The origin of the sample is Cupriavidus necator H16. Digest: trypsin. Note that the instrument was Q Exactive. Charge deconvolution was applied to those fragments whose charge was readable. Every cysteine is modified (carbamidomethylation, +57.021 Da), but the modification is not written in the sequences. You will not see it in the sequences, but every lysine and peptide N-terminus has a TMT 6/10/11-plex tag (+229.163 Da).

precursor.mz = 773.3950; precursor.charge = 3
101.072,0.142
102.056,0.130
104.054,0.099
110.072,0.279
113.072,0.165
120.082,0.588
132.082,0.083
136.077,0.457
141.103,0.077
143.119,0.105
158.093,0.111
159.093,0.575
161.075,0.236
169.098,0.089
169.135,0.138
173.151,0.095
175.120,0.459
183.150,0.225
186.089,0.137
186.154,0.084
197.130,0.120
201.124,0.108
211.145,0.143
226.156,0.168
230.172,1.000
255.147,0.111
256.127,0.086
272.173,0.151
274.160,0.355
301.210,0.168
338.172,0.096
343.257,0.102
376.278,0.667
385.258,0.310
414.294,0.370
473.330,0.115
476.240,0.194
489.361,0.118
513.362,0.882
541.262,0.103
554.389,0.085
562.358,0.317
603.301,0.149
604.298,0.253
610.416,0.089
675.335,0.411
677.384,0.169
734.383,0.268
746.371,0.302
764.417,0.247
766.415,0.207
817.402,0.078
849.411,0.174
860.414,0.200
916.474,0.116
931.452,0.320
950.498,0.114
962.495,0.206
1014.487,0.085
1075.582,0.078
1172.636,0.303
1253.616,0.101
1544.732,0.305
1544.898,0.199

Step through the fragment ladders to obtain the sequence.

The precursor appears at m/z 773.3950 with charge 3+; its neutral mass is 2317.163 Da.

y ladder, starting at 19.018 for water plus a proton, read from the C-terminus:
y1 175.120: +156.102 = R
y2 272.173: +97.053 = P
y3 385.258: +113.085 = L/I
y ion 734.383: +349.125 = a gap consistent with W + Y
y ion 849.411: +115.028 = D
y ion 962.495: +113.084 = L/I
y ion 1075.582: +113.087 = L/I
y ion 1172.636: +97.054 = P
What remains between the final y ion and the whole peptide (MH+)? 1145.53 = a gap of unknown composition

b ions in order from the N-terminus, measured from a proton (1.007):
b2 476.240: +475.233 = a gap consistent with D + M, after taking off the terminal +229.16
b3 604.298: +128.058 = Q
b4 675.335: +71.037 = A
b5 746.371: +71.036 = A
b6 860.414: +114.043 = N
b7 931.452: +71.038 = A

Given the precursor mass, the b ion at 931.452 and the y ion at 1172.636 break bonds that are 215.09 apart: a gap consistent with N + T, or Q + S

Partial sequence: {475.233}QAANA{215.09}PLLD{349.125}LPR. I and L are not distinguished.

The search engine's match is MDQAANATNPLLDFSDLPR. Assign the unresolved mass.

The gap of 475.233 is (tmt)-MD, calculated 475.230.
The gap of 215.09 is TN, calculated 215.091.
The gap of 349.125 is FSD, calculated 349.127.
The whole peptide comes to 2317.158 Da, against 2317.163 measured.

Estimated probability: 99%
Peak assignments: imm Q 101.072, imm M 104.054, imm F 120.082, y(1)-NH3+ 158.093, y(1)+ 175.120, tag ion 230.172, y(2)-NH3+ 255.147, y(2)+ 272.173, y(3)+ 385.258, b(2)+ 476.240, b(3)+ 604.298, b(4)+ 675.335, y(6)+ 734.383, b(5)+ 746.371, y(7)+ 849.411, b(6)+ 860.414, b(7)+ 931.452, y(8)+ 962.495, b(8)-H2O+ 1014.487, y(9)+ 1075.582, y(10)+ 1172.636